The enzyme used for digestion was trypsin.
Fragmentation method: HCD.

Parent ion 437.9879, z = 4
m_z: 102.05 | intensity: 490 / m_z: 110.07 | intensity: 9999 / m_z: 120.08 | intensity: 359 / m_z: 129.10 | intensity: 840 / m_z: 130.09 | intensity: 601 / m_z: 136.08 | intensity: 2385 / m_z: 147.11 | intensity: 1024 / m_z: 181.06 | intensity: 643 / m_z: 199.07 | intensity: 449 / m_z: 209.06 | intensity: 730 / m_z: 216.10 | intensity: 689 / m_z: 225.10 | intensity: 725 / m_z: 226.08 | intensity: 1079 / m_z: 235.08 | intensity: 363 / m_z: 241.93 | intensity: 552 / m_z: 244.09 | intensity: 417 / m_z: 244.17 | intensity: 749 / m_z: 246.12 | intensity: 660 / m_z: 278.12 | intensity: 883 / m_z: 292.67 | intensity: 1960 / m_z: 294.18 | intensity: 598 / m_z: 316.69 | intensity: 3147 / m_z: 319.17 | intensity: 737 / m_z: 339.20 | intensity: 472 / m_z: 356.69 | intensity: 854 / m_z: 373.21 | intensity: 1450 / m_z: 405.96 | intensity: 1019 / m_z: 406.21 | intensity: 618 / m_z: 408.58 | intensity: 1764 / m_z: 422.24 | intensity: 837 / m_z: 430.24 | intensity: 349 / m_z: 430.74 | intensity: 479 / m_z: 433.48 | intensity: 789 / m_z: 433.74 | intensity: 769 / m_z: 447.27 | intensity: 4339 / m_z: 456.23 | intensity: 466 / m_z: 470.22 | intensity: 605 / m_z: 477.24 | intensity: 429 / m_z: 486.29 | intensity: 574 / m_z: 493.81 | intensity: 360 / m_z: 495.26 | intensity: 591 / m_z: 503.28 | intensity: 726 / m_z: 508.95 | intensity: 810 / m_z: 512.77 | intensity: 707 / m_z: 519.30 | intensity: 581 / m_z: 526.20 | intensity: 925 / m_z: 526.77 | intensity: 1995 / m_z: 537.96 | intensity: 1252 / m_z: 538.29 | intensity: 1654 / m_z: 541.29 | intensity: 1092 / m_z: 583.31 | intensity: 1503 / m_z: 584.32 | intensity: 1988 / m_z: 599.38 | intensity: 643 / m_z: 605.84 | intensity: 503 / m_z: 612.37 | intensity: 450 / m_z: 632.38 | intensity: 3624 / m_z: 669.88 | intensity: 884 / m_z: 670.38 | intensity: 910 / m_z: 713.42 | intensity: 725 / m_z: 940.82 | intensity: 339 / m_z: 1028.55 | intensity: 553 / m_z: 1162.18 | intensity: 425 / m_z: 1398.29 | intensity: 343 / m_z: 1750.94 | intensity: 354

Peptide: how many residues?
The peptide has 15 residues.

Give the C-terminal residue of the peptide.
That is lysine (K).

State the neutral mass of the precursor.
From (m/z − 1.00728) × 4 we get 1747.922 Da.

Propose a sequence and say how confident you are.
HSWDGLRSIIHGSRK
Certainty: high, 99%

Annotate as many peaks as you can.
110.07 imm. H, 129.10 y1-H2O, 130.09 y1-NH3, 147.11 y1, 225.10 b2, 292.67 y5++, 408.58 y11+++, 430.24 y4-NH3, 433.48 p-H2O++++, 433.74 p-NH3++++, 447.27 y4, 470.22 b8++, 508.95 y13+++, 526.20 b4, 526.77 b9++, 537.96 y14+++, 538.29 y14+++ isotope, 583.31 b10++, 584.32 y5, 612.37 y11++, 669.88 y12++, 670.38 y12++ isotope